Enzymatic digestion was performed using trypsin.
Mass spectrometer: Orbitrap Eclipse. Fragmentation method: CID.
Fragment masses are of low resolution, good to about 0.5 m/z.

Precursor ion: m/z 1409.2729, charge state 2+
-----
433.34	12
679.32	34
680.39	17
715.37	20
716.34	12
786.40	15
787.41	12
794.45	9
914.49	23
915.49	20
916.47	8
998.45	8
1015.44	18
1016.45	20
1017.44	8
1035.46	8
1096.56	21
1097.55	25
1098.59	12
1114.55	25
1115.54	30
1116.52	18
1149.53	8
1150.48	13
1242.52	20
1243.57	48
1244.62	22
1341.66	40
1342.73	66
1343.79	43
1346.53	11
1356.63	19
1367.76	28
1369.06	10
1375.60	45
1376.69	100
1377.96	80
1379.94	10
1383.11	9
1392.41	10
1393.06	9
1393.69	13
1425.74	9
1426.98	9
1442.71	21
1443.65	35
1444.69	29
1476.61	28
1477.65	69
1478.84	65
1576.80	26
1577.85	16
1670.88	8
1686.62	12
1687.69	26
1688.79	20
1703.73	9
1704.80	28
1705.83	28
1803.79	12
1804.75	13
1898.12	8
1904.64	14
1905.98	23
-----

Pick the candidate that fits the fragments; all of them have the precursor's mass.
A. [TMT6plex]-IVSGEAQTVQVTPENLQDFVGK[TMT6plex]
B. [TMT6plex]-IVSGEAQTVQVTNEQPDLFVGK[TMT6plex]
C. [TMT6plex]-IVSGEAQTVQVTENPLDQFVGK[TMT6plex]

The answer is A. Matching the b and y ions to the spectrum gives 18 for A, 15 for B and 16 for C.

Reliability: high, 99%
Matched peaks:
mz,ion
433.34,y2
679.32,y4
680.39,y4 13C
715.37,b5
786.40,b6
794.45,y5
914.49,b7
998.45,b8-NH3
1015.44,b8
1016.45,y16 2+
1035.46,y7
1096.56,b9-H2O
1097.55,b9-NH3
1098.59,b9-NH3 13C
1114.55,b9
1149.53,y8
1242.52,b10
1341.66,b11
1375.60,y10
1425.74,b12-NH3
1442.71,b12
1476.61,y11
1703.73,y13